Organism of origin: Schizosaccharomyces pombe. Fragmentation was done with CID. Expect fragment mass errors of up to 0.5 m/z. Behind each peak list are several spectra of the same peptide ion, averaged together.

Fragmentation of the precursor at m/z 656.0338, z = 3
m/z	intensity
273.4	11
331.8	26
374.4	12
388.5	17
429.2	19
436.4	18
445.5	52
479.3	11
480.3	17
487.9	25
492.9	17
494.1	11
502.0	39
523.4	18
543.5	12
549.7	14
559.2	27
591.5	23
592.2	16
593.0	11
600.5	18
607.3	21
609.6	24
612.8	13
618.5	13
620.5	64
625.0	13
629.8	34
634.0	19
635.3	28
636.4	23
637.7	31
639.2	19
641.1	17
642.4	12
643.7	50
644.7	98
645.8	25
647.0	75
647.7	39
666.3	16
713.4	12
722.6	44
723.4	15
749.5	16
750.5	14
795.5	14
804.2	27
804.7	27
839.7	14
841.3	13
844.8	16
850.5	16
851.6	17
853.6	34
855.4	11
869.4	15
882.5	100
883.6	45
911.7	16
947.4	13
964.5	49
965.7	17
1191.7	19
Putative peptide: ERPAHALNINTLLYVNK, probability 0.99
Modifications: none
Theoretical neutral mass: 1965.0796 Da
Explained intensity: 32%
Cleavages seen: 12 of 16
Protein: Putative coatomer subunit alpha (SPBPJ4664.04, Q96WV5)
Residues whose order the peaks leave open: E1-R2, P3-H5, N16-K17
Fragment matches: 523.4 (y4), 749.5 (y6), 850.5 (y7), 964.5 (y8), 1191.7 (y10), 841.3 (y15(2+)), 591.5 (b5), 331.8 (b6(2+)), 388.5 (b7(2+)), 445.5 (b8(2+)), 502.0 (b9(2+)), 559.2 (b10(2+)), 609.6 (b11(2+)), 666.3 (b12(2+)), 722.6 (b13(2+)), 804.2 (b14(2+)), 853.6 (b15(2+)), 492.9 (b9-18(2+)), 600.5 (b11-18(2+)), 436.4 (b8-18(2+) or b4-18)